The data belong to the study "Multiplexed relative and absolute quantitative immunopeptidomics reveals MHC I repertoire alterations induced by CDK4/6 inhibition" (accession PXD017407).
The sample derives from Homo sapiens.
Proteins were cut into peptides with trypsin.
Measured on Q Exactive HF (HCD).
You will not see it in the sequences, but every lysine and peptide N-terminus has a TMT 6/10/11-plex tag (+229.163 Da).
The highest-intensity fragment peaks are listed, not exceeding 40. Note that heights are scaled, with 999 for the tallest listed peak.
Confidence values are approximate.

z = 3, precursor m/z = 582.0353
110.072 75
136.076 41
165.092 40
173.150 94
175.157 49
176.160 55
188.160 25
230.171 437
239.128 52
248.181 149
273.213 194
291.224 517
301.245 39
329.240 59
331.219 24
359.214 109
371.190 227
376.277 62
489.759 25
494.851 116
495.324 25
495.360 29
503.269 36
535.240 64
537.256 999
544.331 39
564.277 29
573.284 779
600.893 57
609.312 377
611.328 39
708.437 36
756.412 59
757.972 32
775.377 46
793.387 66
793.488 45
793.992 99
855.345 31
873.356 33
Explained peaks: 376.277 [y1], 494.851 [y5^2], 600.893 [y7^2], 708.437 [y9^2], 329.240 [b1], 544.331 [b3], 756.412 [b5], 301.245 [a1], 230.171 [intact tag]
What it could be:
1) VTNPDIAAKK: doubtful
Neutral mass: 1743.084 Da